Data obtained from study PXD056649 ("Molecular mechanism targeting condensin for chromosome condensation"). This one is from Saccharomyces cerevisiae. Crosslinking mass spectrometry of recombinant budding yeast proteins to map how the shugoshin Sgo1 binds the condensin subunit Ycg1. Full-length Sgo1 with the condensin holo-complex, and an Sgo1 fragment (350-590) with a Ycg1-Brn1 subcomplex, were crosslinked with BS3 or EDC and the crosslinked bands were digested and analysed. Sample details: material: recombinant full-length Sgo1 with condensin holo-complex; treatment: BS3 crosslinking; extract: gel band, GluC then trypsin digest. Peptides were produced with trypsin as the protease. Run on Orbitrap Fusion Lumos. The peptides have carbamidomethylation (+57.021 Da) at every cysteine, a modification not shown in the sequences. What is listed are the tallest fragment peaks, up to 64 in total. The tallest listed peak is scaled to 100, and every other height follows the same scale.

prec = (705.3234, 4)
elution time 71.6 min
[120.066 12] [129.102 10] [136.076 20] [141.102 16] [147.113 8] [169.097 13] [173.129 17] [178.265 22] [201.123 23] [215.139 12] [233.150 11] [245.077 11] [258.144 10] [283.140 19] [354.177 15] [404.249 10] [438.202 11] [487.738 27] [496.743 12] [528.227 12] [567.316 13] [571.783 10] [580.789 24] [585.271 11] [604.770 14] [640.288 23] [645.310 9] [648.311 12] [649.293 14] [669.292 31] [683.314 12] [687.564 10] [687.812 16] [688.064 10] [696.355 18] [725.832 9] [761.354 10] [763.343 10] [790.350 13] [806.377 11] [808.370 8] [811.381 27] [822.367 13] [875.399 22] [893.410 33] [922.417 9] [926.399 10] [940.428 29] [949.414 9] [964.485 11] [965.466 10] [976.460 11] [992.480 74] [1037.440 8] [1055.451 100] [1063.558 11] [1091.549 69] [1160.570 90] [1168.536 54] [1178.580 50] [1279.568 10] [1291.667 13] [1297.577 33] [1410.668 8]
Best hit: APGQPGHYIDQDELEIDEDEYKEK 0.99
Modifications: none
Calculated mass: 2817.2617 Da
Error: +1.0 ppm
Bonds covered: 17 of 23
Neutral mass: 2817.264 Da
Order not shown by the fragments: G3-Q4, P5-H7, D10-D12, K22-E23
Assigned peaks: y1-H2O 129.10, imm Y 136.08, a2 141.10, y1 147.11, b2 169.10, y2-H2O 258.14, internal-PGQ 283.14, b4 354.18, y3 404.25, y8^2 528.23, y4 567.32, b12^2 640.29, b7 645.31, y10^2 649.29, internal-PGHYID 683.31, y23^4 687.56, y23^4 M+1 687.81, y23^4 M+2 688.06, y5 696.36, b14^2 761.35, b8 808.37, y6 811.38, y20^3 822.37, y7-H2O 922.42, y7 940.43, y15^2 949.41, y8-H2O 1037.44, y8 1055.45, y9 1168.54, b12 1279.57, y10 1297.58, y11 1410.67